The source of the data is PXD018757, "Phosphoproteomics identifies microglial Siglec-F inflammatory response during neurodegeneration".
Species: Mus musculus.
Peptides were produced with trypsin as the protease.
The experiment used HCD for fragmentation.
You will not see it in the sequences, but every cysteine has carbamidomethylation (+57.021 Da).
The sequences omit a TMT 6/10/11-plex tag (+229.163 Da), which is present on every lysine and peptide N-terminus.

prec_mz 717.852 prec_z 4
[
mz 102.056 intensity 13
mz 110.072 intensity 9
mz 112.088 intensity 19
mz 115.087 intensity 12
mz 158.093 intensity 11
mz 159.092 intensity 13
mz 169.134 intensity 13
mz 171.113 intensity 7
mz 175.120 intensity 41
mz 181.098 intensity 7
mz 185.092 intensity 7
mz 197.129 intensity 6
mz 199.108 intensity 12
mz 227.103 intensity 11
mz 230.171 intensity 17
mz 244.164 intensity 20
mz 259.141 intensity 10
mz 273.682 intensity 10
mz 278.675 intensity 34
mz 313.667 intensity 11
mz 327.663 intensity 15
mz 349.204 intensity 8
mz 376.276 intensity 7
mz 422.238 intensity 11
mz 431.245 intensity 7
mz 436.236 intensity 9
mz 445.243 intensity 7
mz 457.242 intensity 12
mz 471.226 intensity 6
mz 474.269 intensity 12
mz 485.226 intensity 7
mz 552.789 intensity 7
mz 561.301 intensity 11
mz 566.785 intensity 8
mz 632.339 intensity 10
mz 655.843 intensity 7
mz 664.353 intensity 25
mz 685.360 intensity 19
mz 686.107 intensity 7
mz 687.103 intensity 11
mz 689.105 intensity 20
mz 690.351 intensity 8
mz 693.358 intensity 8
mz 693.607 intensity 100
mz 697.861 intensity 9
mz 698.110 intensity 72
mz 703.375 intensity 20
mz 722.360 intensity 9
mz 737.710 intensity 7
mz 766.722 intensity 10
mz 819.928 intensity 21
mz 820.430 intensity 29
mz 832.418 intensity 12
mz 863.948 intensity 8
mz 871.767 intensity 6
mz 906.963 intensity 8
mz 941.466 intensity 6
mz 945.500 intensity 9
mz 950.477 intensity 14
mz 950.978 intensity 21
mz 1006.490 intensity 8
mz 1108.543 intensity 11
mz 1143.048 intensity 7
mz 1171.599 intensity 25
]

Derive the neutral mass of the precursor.
2867.379 Da [(m/z − 1.00728) × 4].

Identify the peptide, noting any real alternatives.
TRS[Phospho]WESSSPVDRPELEAASPTTR - strong; or T[Phospho]RSWESSSPVDRPELEAASPTTR - very weak
The doubt is over which residue is modified.

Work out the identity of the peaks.
102.056 is imm. E | 112.088 is imm. R-NH3 | 158.093 is y1-NH3 | 159.092 is imm. W | 169.134 is int. PV-CO | 171.113 is int. PT-CO | 175.120 is y1 | 181.098 is int. PT-H2O | 185.092 is int. SP | 197.129 is int. PV | 199.108 is int. PT | 227.103 is int. PE | 230.171 is whole tag | 244.164 is b2++ | 259.141 is y2-NH3 | 278.675 is b3-H3PO4++ | 327.663 is b3++ | 436.236 is b5-H3PO4++ | 457.242 is y4-NH3 | 474.269 is y4 | 485.226 is b5++ | 561.301 is y5 | 566.785 is b8-H3PO4++ | 632.339 is y6 | 655.843 is y12-NH3++ | 664.353 is y12++ | 685.360 is y7-H2O | 693.358 is prec-H3PO4++++ | 703.375 is y7 | 722.360 is b11-H3PO4++ | 819.928 is y15++ | 820.430 is y15++ iso1 | 832.418 is y8 | 906.963 is y17++ | 941.466 is y18-H2O++ | 945.500 is y9 | 950.477 is y18++ | 950.978 is y18++ iso1 | 1006.490 is y19-NH3++ | 1171.599 is y11